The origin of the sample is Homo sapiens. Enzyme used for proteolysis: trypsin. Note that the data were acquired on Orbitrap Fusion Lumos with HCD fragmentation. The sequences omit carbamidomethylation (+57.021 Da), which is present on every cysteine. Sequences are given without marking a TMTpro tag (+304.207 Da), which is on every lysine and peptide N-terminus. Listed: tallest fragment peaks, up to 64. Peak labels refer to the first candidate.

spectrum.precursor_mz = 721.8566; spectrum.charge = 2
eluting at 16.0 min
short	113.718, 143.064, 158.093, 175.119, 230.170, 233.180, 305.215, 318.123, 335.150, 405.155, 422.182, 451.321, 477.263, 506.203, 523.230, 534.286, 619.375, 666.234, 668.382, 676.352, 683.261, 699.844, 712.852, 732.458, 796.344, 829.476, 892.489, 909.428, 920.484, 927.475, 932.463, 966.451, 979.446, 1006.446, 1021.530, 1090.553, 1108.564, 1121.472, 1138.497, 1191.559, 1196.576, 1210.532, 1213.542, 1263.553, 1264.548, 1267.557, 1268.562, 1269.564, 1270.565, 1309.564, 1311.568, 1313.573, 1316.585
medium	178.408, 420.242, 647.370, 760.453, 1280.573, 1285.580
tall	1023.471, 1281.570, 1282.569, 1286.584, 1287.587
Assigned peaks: 175.119: y_1, 335.150: y_2, 422.182: y_3, 523.230: y_4, 683.261: y_5, 796.344: y_6, 909.428: y_7, 966.451: y_8, 1023.471: y_9, 420.242: b_1, 477.263: b_2, 534.286: b_3, 647.370: b_4, 760.453: b_5, 920.484: b_6, 1021.530: b_7, 1108.564: b_8, 158.093: y_1-NH3, 318.123: y_2-NH3, 405.155: y_3-NH3, 506.203: y_4-NH3, 666.234: y_5-NH3, 1006.446: y_9-NH3, 1090.553: b_8-H2O, 619.375: a_4, 732.458: a_5, 892.489: a_6, 712.852: precursor-H2O++, 305.215: intact tag
ID: DGGLICTSCR - 0.99
Modifications: only the fixed ones; Calculated mass: 1441.6978 Da; Mass error: +0.6 ppm; Species: Homo sapiens; Neutral mass: 1441.699 Da; Order not fixed by the main ion series: none